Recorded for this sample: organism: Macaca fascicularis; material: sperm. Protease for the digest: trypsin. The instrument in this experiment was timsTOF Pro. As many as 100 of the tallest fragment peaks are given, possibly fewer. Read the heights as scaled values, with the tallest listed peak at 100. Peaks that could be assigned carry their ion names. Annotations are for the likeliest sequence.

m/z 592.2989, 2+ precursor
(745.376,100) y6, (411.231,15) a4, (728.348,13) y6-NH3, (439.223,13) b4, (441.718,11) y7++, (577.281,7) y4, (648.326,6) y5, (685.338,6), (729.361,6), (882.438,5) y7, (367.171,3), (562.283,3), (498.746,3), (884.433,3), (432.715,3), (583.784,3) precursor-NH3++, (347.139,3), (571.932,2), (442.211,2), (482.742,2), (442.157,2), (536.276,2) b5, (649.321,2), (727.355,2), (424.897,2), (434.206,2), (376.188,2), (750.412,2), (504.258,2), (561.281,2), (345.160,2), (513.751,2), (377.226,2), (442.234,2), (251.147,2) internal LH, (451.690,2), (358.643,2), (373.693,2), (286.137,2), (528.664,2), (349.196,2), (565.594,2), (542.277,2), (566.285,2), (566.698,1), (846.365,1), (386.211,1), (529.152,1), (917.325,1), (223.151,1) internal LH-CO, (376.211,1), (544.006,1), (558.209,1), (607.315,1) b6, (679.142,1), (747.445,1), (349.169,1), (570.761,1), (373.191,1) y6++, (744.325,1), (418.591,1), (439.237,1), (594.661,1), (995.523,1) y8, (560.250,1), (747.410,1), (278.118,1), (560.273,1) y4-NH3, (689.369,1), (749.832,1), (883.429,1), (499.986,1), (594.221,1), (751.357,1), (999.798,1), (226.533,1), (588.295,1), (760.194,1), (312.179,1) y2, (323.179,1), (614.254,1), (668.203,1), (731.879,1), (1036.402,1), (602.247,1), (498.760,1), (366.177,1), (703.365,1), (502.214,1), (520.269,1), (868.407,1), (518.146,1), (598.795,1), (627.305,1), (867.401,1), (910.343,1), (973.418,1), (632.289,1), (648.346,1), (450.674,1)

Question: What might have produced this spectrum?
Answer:
  TSLHPAHQHR, probability 99%

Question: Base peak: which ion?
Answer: The ion observed at m/z 745.376 is y6. It represents the last 6 residues (PAHQHR), charge 1+.

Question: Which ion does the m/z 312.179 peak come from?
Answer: The signal at m/z 312.179 is annotated y2: the last 2 residues (HR), charge 1+.

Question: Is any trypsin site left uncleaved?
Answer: There are none.